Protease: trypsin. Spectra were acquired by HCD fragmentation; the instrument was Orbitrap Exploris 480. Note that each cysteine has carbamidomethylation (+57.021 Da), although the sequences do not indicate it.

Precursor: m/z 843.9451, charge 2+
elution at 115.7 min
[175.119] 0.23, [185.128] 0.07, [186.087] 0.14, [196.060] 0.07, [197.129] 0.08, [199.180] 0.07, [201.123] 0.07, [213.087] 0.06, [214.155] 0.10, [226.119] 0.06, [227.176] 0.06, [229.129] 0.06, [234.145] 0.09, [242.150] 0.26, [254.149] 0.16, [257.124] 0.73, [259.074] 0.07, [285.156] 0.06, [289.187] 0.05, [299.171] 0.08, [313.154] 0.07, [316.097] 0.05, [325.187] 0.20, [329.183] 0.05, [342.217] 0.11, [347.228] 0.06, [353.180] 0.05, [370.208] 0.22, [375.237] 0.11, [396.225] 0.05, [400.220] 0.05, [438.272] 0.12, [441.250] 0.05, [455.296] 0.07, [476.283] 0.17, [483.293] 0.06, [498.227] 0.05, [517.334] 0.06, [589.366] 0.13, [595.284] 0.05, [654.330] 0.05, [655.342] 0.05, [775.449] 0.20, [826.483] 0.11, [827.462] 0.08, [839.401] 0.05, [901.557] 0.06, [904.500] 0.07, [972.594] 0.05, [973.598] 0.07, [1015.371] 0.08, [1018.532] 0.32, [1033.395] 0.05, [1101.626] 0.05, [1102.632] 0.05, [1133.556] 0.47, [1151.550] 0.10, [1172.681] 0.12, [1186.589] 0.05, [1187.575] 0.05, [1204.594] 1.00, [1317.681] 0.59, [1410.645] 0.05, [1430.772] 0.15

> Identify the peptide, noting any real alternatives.
#1 AGQLLADNEWLTSIR (confident)

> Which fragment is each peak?
175.119,y1
185.128,LA internal
186.087,GQ internal
199.180,LL-CO internal
201.123,SI internal
214.155,QL-CO internal
227.176,LL internal
229.129,a3
242.150,QL internal
257.124,b3
299.171,GQL internal
353.180,b4-NH3
370.208,b4
375.237,y3
455.296,a5
476.283,y4
483.293,b5
589.366,y5
775.449,y6
1018.532,y8
1133.556,y9
1186.589,y10-H2O
1187.575,y10-NH3
1204.594,y10
1317.681,y11
1430.772,y12

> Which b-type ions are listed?
b3, b4 and b5.

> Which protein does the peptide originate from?
Cell division protein ZapD (zapD, Q1LIP2), residues 106 to 120.

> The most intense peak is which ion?
m/z 1204.594 represents y10, namely the last 10 residues (ADNEWLTSIR), charge 1+.